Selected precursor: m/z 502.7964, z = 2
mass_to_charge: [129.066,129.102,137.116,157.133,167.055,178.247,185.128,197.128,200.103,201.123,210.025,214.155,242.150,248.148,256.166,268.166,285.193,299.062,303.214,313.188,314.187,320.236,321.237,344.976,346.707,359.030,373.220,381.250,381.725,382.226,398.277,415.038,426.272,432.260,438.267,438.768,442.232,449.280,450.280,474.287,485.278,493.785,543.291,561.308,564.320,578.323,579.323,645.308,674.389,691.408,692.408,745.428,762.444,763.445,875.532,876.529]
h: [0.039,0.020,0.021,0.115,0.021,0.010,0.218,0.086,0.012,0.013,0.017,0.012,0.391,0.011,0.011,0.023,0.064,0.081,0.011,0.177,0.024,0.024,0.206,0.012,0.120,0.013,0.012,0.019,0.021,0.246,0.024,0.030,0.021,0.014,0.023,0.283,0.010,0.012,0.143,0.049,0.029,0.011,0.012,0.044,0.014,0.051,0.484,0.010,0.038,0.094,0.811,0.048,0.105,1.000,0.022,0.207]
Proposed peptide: GALALEEK(+8)R(+10)
Assignment confidence: 99%
Elemental formula: C30[13C]12H75N7[15N]6O14
Mass error: +0.1 ppm
Bond coverage: 8 of 8
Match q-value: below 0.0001
Protein: Myosin-9 (MYH9, P35579)
Position in protein: 1717-1725
Organism: Homo sapiens
Marked peaks: 185.128: y1, 321.237: y2, 450.280: y3, 579.323: y4, 692.408: y5, 346.707: y5++, 763.445: y6, 382.226: y6++, 876.529: y7, 438.768: y7++, 474.287: y8++, 129.066: b2, 242.150: b3, 313.188: b4, 426.272: b5, 561.308: y4-H2O, 745.428: y6-H2O, 373.220: y6-H2O++, 214.155: a3, 285.193: a4, 398.277: a5, 256.166: internal-ALA

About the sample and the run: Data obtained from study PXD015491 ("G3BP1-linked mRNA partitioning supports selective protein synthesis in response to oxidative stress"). Origin (species): Homo sapiens. Digestion protease: trypsin. Spectra were acquired by HCD fragmentation; the instrument was Orbitrap Fusion Lumos.